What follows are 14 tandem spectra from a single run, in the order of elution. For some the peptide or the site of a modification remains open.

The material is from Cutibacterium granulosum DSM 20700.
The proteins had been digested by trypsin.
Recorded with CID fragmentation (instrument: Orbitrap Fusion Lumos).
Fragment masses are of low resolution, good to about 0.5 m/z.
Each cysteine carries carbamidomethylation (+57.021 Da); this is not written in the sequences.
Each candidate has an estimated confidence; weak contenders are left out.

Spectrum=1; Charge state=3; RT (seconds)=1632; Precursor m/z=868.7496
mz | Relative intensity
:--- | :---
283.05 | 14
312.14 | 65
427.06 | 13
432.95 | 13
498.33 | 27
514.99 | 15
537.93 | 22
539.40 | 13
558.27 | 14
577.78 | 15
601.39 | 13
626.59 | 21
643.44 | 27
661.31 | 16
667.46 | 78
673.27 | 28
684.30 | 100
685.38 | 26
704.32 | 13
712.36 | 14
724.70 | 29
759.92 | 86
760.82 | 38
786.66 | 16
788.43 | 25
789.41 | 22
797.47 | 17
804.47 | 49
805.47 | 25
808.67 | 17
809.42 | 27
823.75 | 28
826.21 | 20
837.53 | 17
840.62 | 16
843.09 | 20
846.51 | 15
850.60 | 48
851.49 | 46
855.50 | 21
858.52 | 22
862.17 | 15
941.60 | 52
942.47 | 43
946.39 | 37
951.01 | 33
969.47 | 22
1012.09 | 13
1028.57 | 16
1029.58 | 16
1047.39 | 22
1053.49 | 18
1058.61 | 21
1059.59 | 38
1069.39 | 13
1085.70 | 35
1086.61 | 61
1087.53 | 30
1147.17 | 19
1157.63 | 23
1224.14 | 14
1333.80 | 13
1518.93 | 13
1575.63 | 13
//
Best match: RHYTDSGQ(deam)TTADLAGSGSLSVADHR as its M+1 isotope
Reliability: about even, 55%
Other possibilities: RHYTDSGQTTADLAGSGSLSVADHR as its M+2 isotope, less likely, 35%
Annotated peaks under the best match: {"312.14": "y2", "427.06": "y3", "498.33": "y4", "684.30": "y6", "797.47": "y7", "941.60": "y9", "1028.57": "y10", "514.99": "y10++", "1085.70": "y11", "1224.14": "y24++", "558.27": "b4", "673.27": "b5", "946.39": "b8", "1047.39": "b9", "724.70": "b13++", "759.92": "b14++", "1575.63": "b15", "788.43": "b15++", "1053.49": "b21++", "1029.58": "b9-H2O", "685.38": "y6 13C"}

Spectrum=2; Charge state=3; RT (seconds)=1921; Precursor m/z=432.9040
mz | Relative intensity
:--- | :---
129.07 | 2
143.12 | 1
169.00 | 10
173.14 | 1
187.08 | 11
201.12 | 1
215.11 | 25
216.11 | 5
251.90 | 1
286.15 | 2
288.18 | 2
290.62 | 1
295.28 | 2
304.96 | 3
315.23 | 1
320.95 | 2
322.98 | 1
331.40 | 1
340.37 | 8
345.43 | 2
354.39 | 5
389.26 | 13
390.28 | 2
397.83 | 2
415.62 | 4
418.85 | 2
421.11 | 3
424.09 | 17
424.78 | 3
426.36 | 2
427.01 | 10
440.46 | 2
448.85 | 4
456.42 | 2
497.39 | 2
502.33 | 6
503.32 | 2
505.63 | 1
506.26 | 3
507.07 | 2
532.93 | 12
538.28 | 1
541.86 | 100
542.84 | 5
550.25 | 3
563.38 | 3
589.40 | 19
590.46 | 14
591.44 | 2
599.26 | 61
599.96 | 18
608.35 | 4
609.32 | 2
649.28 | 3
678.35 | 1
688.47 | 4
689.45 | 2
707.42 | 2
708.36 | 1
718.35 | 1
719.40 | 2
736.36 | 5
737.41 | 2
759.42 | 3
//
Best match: VDAN(deam)HAVSLTIR
Reliability: almost certain, 98%
Other possibilities: -
Elemental formula: C55H93N17O19
Bonds covered: 9 of 11
Order taken from the database: T10-R12
Annotated peaks: {"389.26": "y3", "502.33": "y4", "589.40": "y5", "295.28": "y5++", "688.47": "y6", "759.42": "y7", "448.85": "y8++", "506.26": "y9++", "541.86": "y10++", "599.26": "y11++", "215.11": "b2", "532.93": "y10-H2O++", "187.08": "a2", "427.01": "precursor-H2O+++", "390.28": "y3 13C", "503.32": "y4 13C", "689.45": "y6 13C"}

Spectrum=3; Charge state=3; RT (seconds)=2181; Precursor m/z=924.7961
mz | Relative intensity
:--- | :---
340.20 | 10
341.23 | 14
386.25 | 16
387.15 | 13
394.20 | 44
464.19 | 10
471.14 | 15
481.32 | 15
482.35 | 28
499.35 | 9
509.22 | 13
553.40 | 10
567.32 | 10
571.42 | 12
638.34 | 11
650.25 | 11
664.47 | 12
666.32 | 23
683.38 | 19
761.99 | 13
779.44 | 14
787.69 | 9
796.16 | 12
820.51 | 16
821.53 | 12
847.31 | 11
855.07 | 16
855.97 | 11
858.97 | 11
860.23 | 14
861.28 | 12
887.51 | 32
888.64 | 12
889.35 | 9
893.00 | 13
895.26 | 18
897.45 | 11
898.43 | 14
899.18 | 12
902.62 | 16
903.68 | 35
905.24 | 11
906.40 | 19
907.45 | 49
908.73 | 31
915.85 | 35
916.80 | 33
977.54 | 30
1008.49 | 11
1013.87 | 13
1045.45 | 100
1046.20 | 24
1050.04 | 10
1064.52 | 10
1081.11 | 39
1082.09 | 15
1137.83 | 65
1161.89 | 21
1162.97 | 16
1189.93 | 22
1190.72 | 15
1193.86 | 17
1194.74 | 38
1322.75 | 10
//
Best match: SNAILLAHDGASVGVGM(ox)GQVNRVDSCK as its M+1 isotope
Reliability: about even, 50%
Other possibilities: SNAILLAHDGASVGVGM(ox)GQ(deam)VNRVDSCK, less likely, 35%; SNAILLAHDGASVGVGM(ox)GQVN(deam)RVDSCK, less likely, 5%
Annotated peaks under the best match: {"394.20": "y3", "509.22": "y4", "977.54": "y8", "553.40": "y9++", "761.99": "y14++", "855.07": "y16++", "1045.45": "y20++", "1193.86": "y23++", "386.25": "b4", "499.35": "b5", "683.38": "b7", "820.51": "b8", "1189.93": "b24++", "481.32": "b5-H2O", "482.35": "b5-NH3"}

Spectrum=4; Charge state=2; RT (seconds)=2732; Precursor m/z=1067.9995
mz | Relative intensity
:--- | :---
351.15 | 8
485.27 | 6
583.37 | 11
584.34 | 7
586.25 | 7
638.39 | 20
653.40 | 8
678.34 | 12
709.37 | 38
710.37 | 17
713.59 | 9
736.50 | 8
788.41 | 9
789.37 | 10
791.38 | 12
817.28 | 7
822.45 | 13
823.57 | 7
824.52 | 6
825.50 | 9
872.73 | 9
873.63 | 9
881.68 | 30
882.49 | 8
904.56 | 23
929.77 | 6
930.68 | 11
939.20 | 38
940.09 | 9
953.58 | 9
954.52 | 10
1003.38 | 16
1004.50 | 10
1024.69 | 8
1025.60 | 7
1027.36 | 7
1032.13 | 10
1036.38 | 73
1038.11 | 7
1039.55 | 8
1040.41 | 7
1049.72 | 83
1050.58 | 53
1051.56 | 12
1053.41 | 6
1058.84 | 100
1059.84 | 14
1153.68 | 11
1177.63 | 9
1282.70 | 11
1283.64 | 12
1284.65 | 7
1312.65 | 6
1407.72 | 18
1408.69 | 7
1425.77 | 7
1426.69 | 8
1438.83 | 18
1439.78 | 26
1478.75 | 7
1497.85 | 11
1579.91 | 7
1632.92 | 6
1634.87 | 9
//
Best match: EKN(deam)EGHGVEEAMIATGEFGK as its M+1 isotope
Reliability: highly likely, 90%
Other possibilities: -
Elemental formula: C90H140N24O34S
Bonds covered: 14 of 19
Order taken from the database: G7-V8, T15-E17, F18-K20
Annotated peaks: {"351.15": "y3", "638.39": "y6", "709.37": "y7", "822.45": "y8", "953.58": "y9", "1024.69": "y10", "1153.68": "y11", "1282.70": "y12", "1438.83": "y14", "788.41": "y15++", "1632.92": "y16", "817.28": "y16++", "881.68": "y17++", "939.20": "y18++", "1003.38": "y19++", "1312.65": "b12", "1425.77": "b13", "713.59": "b13++", "872.73": "y17-H2O++", "485.27": "b4-NH3", "678.34": "b6-H2O", "736.50": "b7-NH3", "1407.72": "b13-H2O", "1478.75": "b14-H2O", "1579.91": "b15-H2O", "1058.84": "precursor-H2O++", "710.37": "y7 13C", "823.57": "y8 13C", "1426.69": "b13 13C"}

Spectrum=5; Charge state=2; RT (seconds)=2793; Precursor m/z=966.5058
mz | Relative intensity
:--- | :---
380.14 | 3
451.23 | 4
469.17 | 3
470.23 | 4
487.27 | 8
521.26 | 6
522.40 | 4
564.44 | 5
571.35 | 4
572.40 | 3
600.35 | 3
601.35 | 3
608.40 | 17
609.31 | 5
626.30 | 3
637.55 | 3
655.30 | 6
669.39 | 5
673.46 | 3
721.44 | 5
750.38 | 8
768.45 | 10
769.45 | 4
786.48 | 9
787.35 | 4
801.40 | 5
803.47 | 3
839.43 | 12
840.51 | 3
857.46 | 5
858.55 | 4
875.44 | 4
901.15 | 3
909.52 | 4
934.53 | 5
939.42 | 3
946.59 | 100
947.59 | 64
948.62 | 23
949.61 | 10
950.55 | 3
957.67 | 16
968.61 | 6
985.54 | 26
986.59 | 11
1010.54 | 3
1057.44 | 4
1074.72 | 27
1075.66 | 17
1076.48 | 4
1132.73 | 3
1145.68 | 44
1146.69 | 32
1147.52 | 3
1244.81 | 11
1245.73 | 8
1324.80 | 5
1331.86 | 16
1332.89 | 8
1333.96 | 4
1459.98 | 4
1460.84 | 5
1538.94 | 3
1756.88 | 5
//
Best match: LPSSSGASVAQPQLSGAFAR as its M+1 isotope
Reliability: almost certain, 99%
Other possibilities: -
Elemental formula: C83H135N25O28
Bonds covered: 12 of 19
Order taken from the database: P2-S5, G6-A7, P12-Q13, G16-A17, F18-A19
Annotated peaks: {"521.26": "y5", "608.40": "y6", "721.44": "y7", "946.59": "y9", "1074.72": "y10", "1145.68": "y11", "1244.81": "y12", "1331.86": "y13", "1459.98": "y15", "909.52": "y19++", "600.35": "b7", "786.48": "b9", "857.46": "b10", "985.54": "b11", "1538.94": "b17", "1756.88": "b19", "669.39": "b8-H2O", "768.45": "b9-H2O", "839.43": "b10-H2O", "968.61": "b11-NH3", "609.31": "y6 13C", "787.35": "b9 13C", "947.59": "y9 13C", "986.59": "b11 13C", "1075.66": "y10 13C", "1146.69": "y11 13C", "1245.73": "y12 13C", "1332.89": "y13 13C"}

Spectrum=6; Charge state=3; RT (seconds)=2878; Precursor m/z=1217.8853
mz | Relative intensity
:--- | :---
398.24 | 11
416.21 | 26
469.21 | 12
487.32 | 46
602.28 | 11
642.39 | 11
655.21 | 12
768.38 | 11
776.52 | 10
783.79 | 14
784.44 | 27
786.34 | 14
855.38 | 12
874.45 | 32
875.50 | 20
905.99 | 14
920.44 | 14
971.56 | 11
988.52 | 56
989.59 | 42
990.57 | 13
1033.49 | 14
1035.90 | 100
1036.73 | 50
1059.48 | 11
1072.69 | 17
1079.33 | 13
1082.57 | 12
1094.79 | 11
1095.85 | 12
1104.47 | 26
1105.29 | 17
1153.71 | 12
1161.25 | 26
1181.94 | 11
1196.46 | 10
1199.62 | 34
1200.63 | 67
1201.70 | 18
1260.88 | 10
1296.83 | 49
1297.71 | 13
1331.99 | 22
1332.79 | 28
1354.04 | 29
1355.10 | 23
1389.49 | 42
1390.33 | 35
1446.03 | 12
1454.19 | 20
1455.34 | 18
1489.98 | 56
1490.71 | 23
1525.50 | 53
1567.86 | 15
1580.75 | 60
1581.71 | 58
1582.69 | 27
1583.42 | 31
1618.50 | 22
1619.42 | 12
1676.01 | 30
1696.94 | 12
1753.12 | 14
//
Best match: ASAADADAAEADAAELHPYGADSYRGDN(deam)PPAGYEIK as its M+1 isotope
Reliability: highly likely, 90%
Other possibilities: -
Elemental formula: C156H228N42O60
Bonds covered: 16 of 35
Order taken from the database: A1-A4, E10-A11, A13-E15, L16-H17, P18-Y19, G20-D22, S23-G26, P29-I35
Annotated peaks: {"874.45": "y8", "1104.47": "y10", "1567.86": "y14", "784.44": "y14++", "905.99": "y17++", "1035.90": "y19++", "1161.25": "y21++", "1296.83": "y24++", "1354.04": "y25++", "1454.19": "y27++", "1489.98": "y28++", "1525.50": "y29++", "1618.50": "y31++", "1079.33": "y31+++", "1676.01": "y32++", "416.21": "b5", "487.32": "b6", "602.28": "b7", "1059.48": "b12", "1580.75": "b17", "1331.99": "b27++", "1753.12": "b35++", "971.56": "y9-H2O", "398.24": "b5-H2O", "469.21": "b6-H2O", "655.21": "b8-H2O", "855.38": "b10-H2O", "1033.49": "b22-H2O++", "1389.49": "b28++ or y26++", "875.50": "y8 13C", "1105.29": "y10 13C", "1581.71": "b17 13C"}

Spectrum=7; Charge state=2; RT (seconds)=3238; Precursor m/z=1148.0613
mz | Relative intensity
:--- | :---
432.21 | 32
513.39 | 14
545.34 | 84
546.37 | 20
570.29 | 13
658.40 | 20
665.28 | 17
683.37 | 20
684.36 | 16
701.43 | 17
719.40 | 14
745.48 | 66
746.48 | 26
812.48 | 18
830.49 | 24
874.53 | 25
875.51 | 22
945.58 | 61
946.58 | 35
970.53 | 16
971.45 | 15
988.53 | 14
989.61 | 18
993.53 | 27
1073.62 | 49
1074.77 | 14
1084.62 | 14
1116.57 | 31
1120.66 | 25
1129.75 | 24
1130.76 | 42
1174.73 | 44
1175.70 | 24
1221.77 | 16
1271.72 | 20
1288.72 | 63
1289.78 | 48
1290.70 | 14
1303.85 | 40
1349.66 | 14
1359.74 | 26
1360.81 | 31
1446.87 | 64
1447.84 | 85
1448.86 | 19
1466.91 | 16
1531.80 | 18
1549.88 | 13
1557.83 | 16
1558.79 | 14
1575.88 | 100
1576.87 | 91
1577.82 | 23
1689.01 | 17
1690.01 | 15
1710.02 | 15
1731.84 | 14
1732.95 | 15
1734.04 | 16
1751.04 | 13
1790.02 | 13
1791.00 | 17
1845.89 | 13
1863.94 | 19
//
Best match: TQSTSTIESANTQAESIIADAR as its M+1 isotope
Reliability: almost certain, 99%
Other possibilities: -
Elemental formula: C92H156N28O40
Bonds covered: 14 of 21
Order taken from the database: T1-S5, A19-R22
Annotated peaks: {"432.21": "y4", "545.34": "y5", "658.40": "y6", "745.48": "y7", "874.53": "y8", "945.58": "y9", "1073.62": "y10", "1174.73": "y11", "1288.72": "y12", "1359.74": "y13", "1446.87": "y14", "1575.88": "y15", "1689.01": "y16", "1790.02": "y17", "719.40": "b7", "1120.66": "b11", "1221.77": "b12", "1349.66": "b13", "1549.88": "b15", "1271.72": "y12-NH3", "1557.83": "y15-H2O", "701.43": "b7-H2O", "830.49": "b8-H2O", "988.53": "b10-H2O", "1531.80": "b15-H2O", "1731.84": "b17-H2O", "1845.89": "b18-NH3", "989.61": "y19++ or b10-NH3", "546.37": "y5 13C", "746.48": "y7 13C", "946.58": "y9 13C", "1074.77": "y10 13C", "1175.70": "y11 13C", "1289.78": "y12 13C", "1576.87": "y15 13C", "1690.01": "y16 13C", "1732.95": "b17-H2O 13C", "1791.00": "y17 13C"}

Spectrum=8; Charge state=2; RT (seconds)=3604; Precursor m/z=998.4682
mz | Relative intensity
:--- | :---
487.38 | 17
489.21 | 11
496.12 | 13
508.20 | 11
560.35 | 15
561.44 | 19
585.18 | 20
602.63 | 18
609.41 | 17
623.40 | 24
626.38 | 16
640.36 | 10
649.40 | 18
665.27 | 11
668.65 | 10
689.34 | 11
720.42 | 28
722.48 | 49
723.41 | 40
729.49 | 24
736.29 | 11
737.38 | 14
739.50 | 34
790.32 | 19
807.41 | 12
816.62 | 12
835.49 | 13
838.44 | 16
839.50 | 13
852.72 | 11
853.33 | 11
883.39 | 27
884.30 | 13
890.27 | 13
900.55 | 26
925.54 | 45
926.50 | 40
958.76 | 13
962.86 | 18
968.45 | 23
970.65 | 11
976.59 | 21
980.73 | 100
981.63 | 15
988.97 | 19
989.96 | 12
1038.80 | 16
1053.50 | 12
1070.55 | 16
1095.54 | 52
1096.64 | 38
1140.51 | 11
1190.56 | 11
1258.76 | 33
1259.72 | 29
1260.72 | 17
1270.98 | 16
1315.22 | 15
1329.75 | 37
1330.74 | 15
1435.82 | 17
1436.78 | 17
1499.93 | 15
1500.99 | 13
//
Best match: AM(ox)NYGLAYGLSDYGLSQR as its M+1 isotope
Reliability: almost certain, 99%
Other possibilities: -
Elemental formula: C87H131N23O29S
Bonds covered: 8 of 17
Order taken from the database: A1-Y4, G5-L6, D12-Y13, G14-R18
Annotated peaks: {"560.35": "y5", "838.44": "y7", "925.54": "y8", "1038.80": "y9", "1095.54": "y10", "1258.76": "y11", "1329.75": "y12", "1499.93": "y14", "496.12": "b4", "737.38": "b7", "900.55": "b8", "1070.55": "b10", "1435.82": "b13", "649.40": "b6-NH3", "720.42": "b7-NH3", "883.39": "b8-NH3", "1053.50": "b10-NH3", "1140.51": "b11-NH3", "988.97": "precursor-H2O++", "884.30": "b8-NH3 13C", "1096.64": "y10 13C", "1259.72": "y11 13C", "1330.74": "y12 13C", "1436.78": "b13 13C", "1500.99": "y14 13C"}

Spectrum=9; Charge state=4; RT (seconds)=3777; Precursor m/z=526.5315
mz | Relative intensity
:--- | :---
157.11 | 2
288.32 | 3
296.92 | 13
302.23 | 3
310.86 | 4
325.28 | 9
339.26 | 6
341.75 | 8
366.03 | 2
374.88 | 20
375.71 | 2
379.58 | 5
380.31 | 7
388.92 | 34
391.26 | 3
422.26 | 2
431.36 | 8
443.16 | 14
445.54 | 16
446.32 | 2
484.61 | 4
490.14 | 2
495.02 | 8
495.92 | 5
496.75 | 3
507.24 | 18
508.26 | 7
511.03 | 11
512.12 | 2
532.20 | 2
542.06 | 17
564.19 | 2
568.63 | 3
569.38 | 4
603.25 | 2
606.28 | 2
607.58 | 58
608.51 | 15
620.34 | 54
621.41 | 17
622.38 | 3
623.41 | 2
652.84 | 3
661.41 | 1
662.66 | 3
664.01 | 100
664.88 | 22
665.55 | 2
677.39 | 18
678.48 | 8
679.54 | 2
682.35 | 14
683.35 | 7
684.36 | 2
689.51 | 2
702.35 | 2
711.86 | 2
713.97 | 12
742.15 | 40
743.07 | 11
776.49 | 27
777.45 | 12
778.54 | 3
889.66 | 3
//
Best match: LHQAGIGVIMDWVPGHFPK as its M+1 isotope
Reliability: almost certain, 99%
Other possibilities: -
Elemental formula: C99H148N26O23S
Bonds covered: 8 of 18
Order taken from the database: L1-G5, D11-V13, P14-H16, F17-K19
Annotated peaks: {"391.26": "y3", "682.35": "y6", "341.75": "y6++", "542.06": "y9++", "607.58": "y10++", "664.01": "y11++", "443.16": "y11+++", "742.15": "y13++", "507.24": "b5", "620.34": "b6", "310.86": "b6++", "677.39": "b7", "339.26": "b7++", "776.49": "b8", "388.92": "b8++", "889.66": "b9", "445.54": "b9++", "511.03": "b10++", "508.26": "b5 13C", "621.41": "b6 13C", "678.48": "b7 13C", "683.35": "y6 13C", "777.45": "b8 13C"}

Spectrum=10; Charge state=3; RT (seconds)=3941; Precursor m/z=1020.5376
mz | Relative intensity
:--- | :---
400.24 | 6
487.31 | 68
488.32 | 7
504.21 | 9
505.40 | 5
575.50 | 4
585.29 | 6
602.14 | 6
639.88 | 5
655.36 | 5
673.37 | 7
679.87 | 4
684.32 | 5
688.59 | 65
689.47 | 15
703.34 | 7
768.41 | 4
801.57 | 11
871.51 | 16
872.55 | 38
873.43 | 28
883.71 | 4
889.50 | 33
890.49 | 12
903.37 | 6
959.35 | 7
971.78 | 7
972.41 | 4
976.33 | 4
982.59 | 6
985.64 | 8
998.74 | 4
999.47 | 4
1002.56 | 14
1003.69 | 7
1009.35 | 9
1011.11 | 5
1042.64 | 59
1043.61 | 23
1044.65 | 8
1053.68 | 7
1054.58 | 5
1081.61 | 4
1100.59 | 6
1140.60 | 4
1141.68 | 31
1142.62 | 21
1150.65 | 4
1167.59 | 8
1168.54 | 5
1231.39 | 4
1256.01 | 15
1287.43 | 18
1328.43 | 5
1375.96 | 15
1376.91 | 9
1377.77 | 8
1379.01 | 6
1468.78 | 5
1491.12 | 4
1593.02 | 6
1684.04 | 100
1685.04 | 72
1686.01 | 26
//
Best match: LRSDVLAQVASDLVTDPHVGIAQADSPQR as its M+1 isotope
Reliability: almost certain, 99%
Other possibilities: -
Elemental formula: C130H216N40O45
Bonds covered: 14 of 28
Order taken from the database: L1-Q8, L13-D16, P17-H18, A24-D25, P27-R29
Annotated peaks: {"400.24": "y3", "487.31": "y4", "673.37": "y6", "801.57": "y7", "872.55": "y8", "985.64": "y9", "1042.64": "y10", "1141.68": "y11", "1375.96": "y13", "688.59": "y13++", "883.71": "b8", "982.59": "b9", "1053.68": "b10", "1140.60": "b11", "1256.01": "b12", "1684.04": "b16", "1009.35": "b19++", "585.29": "y5-NH3", "655.36": "y6-H2O", "488.32": "y4 13C", "873.43": "y8 13C", "1043.61": "y10 13C", "1054.58": "b10 13C", "1142.62": "y11 13C", "1376.91": "y13 13C", "1685.04": "b16 13C"}

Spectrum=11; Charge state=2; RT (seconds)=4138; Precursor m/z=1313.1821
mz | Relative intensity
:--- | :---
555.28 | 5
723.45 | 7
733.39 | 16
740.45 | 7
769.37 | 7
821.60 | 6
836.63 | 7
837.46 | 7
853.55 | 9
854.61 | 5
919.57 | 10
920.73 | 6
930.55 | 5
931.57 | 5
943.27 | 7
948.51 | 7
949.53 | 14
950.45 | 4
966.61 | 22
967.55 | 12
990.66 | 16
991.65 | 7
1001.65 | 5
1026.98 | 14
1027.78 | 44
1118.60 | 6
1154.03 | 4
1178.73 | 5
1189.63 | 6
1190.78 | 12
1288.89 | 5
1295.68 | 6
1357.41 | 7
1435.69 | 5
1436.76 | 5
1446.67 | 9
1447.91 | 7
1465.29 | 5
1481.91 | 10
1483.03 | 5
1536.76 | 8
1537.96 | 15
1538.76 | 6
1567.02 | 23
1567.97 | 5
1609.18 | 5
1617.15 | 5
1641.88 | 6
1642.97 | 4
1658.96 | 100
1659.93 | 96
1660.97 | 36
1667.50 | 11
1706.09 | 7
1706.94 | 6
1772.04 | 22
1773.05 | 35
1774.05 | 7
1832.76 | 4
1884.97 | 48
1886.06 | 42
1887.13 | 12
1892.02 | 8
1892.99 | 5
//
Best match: SNEIGAPALLPDGTVAQASVSEALASR as its M+1 isotope
Reliability: highly likely, 85%
Other possibilities: -
Elemental formula: C111H186N32O41
Bonds covered: 11 of 26
Order taken from the database: S1-A6, P7-A8, P11-D12, G13-T14, S19-V20, S21-R27
Annotated peaks: {"733.39": "y7", "919.57": "y9", "990.66": "y10", "1118.60": "y11", "1189.63": "y12", "1288.89": "y13", "1446.67": "y15", "1658.96": "y17", "1772.04": "y18", "1884.97": "y19", "943.27": "y19++", "1026.98": "y21++", "740.45": "b8", "853.55": "b9", "966.61": "b10", "1178.73": "b12", "1435.69": "b15", "1706.09": "b18", "1892.02": "b20", "1641.88": "y17-NH3", "555.28": "b6-NH3", "723.45": "b8-NH3", "836.63": "b9-NH3", "948.51": "b10-H2O", "949.53": "b10-NH3", "854.61": "b9 13C", "920.73": "y9 13C", "950.45": "b10-NH3 13C", "967.55": "b10 13C", "991.65": "y10 13C", "1436.76": "b15 13C", "1642.97": "y17-NH3 13C", "1659.93": "y17 13C", "1706.94": "b18 13C", "1886.06": "y19 13C", "1892.99": "b20 13C"}

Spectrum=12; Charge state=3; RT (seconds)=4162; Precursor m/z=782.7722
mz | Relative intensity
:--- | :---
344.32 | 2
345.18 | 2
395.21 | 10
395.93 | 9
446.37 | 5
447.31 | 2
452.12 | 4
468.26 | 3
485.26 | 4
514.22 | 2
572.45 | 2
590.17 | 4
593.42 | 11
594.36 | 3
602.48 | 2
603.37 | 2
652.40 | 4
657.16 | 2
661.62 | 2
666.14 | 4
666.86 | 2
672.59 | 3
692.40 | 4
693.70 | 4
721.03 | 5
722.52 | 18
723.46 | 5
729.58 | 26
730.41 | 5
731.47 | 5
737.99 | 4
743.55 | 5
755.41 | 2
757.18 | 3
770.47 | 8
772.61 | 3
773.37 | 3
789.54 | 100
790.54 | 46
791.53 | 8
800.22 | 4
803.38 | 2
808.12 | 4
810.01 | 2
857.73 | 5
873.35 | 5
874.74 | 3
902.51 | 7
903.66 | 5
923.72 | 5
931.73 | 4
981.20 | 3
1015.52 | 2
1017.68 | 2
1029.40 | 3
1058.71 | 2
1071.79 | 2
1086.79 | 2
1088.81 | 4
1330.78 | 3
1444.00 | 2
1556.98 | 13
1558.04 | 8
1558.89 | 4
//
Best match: AVSQVFVAAGRDELLPVFTGIR as its M+1 isotope
Reliability: almost certain, 99%
Other possibilities: -
Elemental formula: C107H173N29O30
Bonds covered: 9 of 21
Order taken from the database: A1-V5, A8-E13, T19-R22
Annotated peaks: {"446.37": "y4", "593.42": "y5", "692.40": "y6", "789.54": "y7", "395.21": "y7++", "808.12": "y15++", "857.73": "y16++", "485.26": "b5", "731.47": "b7", "1330.78": "b13", "666.14": "b13++", "722.52": "b14++", "1556.98": "b15", "468.26": "b5-NH3", "594.36": "y5 13C", "790.54": "y7 13C", "1558.04": "b15 13C"}

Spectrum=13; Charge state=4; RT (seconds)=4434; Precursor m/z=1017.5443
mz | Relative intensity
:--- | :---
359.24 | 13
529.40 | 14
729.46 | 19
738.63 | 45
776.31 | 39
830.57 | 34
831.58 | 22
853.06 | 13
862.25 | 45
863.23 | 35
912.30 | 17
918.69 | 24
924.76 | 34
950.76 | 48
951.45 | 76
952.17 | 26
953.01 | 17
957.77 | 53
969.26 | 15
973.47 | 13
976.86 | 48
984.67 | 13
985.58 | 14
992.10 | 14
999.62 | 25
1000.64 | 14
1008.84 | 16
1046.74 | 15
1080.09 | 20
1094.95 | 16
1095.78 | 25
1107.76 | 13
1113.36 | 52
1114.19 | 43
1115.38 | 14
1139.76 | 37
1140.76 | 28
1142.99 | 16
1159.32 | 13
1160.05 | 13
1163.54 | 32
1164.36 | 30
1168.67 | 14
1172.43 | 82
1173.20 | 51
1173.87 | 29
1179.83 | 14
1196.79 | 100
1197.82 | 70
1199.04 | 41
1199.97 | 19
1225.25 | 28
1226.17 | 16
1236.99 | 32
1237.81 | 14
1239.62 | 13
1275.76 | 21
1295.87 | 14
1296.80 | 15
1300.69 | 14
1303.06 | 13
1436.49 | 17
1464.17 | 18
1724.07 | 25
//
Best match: HALAHGN(deam)PSVEPSHLLHALFTIPDNTVGPLVTSLGIDPK as its M+1 isotope
Reliability: about even, 60%
Other possibilities: HALAHGNPSVEPSHLLHALFTIPDN(deam)TVGPLVTSLGIDPK as its M+1 isotope, less likely, 20%; HALAHGNPSVEPSHLLHALFTIPDNTVGPLVTSLGIDPK as its M+2 isotope, less likely, 5%
Annotated peaks under the best match: {"359.24": "y3", "529.40": "y5", "729.46": "y7", "830.57": "y8", "1139.76": "y11", "1196.79": "y12", "1295.87": "y13", "862.25": "y17++", "969.26": "y19++", "985.58": "b10", "992.10": "b19++", "1172.43": "b22++", "924.76": "b26+++", "957.77": "b27+++", "1464.17": "b28++", "976.86": "b28+++", "1046.74": "b30+++", "1113.36": "b32+++", "1236.99": "b36+++", "918.69": "y18++ or b26-H2O+++", "1179.83": "y12-NH3 or y34+++", "1140.76": "y11 13C", "1197.82": "y12 13C"}

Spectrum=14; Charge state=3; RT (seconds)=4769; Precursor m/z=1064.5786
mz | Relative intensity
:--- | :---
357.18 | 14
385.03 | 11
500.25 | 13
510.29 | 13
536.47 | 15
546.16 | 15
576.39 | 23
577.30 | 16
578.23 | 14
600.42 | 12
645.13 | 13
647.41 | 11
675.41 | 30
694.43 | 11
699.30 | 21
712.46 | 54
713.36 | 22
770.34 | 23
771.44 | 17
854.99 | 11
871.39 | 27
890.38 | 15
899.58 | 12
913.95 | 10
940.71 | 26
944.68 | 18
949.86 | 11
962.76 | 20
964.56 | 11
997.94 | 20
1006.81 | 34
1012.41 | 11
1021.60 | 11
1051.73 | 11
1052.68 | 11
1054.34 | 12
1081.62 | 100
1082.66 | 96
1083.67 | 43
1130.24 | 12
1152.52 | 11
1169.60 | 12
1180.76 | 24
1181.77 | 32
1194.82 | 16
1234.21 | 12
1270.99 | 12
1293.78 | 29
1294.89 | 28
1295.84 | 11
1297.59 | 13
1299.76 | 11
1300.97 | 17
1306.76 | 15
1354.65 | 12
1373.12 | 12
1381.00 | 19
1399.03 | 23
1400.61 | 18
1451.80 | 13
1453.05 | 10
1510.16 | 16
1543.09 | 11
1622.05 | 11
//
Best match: ELVAWLPTQLGLSSDSTVIVPITAYPTYR as its M+1 isotope
Reliability: more likely than not, 80%
Other possibilities: ELVAWLPTQ(deam)LGLSSDSTVIVPITAYPTYR, less likely, 10%
Annotated peaks under the best match: {"536.47": "y4", "699.30": "y5", "770.34": "y6", "871.39": "y7", "1081.62": "y9", "1180.76": "y10", "1293.78": "y11", "647.41": "y11++", "712.46": "b6", "949.86": "b18++", "694.43": "b6-H2O", "1021.60": "b9-NH3", "940.71": "b18-H2O++", "713.36": "b6 13C", "1294.89": "y11 13C"}